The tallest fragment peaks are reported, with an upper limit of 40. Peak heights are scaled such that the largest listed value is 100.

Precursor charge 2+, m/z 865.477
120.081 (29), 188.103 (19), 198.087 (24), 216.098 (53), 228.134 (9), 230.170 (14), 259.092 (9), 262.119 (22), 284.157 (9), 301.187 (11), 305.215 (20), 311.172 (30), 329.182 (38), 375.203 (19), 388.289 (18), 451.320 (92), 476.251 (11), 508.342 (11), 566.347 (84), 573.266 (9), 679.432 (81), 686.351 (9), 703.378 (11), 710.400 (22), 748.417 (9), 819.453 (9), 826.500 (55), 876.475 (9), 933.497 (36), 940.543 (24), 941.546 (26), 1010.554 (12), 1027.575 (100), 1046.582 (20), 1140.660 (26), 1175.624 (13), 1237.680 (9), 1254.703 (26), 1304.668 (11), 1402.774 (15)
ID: NTLFNLSNFLDK(tmtpro) (0.99)
Modified residues: a TMTpro tag on K12
Elemental formula: C73[13C]7H125N17[15N]2O23
Calculated mass: 1728.9371 Da
Share of listed intensity explained: 81%
Bond coverage: 10 of 11
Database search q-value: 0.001
Measured neutral mass: 1728.939 Da
Annotation:
mz,ion
120.08,imm F
188.10,a2
198.09,b2-H2O
216.10,b2
228.13,internal-NL
262.12,internal-FN
301.19,a3
305.22,intact tag
311.17,b3-H2O
329.18,b3
375.20,internal-LFN
451.32,y1
476.25,b4
566.35,y2
573.27,b5-NH3
679.43,y3
686.35,b6-NH3
703.38,b6
826.50,y4
940.54,y5
941.55,y5 iso1
1010.55,y6-NH3
1027.58,y6
1140.66,y7
1237.68,y8-NH3
1254.70,y8

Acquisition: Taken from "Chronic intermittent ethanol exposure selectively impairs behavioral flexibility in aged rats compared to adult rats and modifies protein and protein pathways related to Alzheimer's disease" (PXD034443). The material is from Rattus norvegicus. Experimental condition: material: hippocampus; time: young adult (8 weeks old at start); tmt mix: ethanol gavage and water gavage rats; fraction: 13. The peptides come from proteins digested with trypsin. Acquisition instrument: Q Exactive HF.